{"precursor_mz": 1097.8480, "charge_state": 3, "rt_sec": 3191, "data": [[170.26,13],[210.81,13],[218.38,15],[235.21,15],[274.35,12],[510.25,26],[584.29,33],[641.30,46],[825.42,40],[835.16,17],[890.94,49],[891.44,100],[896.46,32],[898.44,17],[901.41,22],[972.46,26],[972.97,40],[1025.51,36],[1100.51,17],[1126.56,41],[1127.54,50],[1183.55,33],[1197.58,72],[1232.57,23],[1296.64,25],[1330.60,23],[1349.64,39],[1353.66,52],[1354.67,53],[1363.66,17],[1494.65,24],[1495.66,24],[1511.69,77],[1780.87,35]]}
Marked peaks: 510.25 = y4 | 641.30 = y5 | 825.42 = y7 | 896.46 = y8 | 1025.51 = y9 | 1126.56 = y10 | 1197.58 = y11 | 1296.64 = y12 | 1353.66 = y13 | 1780.87 = y17 | 890.94 = y17(2+) | 972.46 = y18(2+) | 901.41 = b8 | 1100.51 = b10 | 1511.69 = b13 | 1183.55 = b11-18 | 1330.60 = b12-18 | 1494.65 = b13-17 | 891.44 = y17(2+)+i | 972.97 = y18(2+)+i | 1354.67 = y13+i | 1495.66 = b13-17+i
Matches:
1. WSNEPSSLQATFYPGSWGVATQ[Deamidated]AAIMSFEK (0.90)
Modified residues: deamidation on Q22 | Elemental formula: C150H215N35O47S | Theoretical neutral mass: 3290.5230 Da | Explained intensity: 77% | Cleavages seen: 13 of 29 | Species: Ferrimicrobium acidiphilum | Order not fixed by the main ion series: W1-L8, Q9-A10, T11-F12, P14-W17, A24-I25, S27-K30

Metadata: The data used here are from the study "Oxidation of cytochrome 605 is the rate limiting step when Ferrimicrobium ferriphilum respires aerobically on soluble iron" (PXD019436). Taxon: Ferrimicrobium acidiphilum DSM 19497. Sample details: strain: DSM 19497; material: cells. The digestion used trypsin. Mass spectrometer Orbitrap Fusion, fragmentation HCD.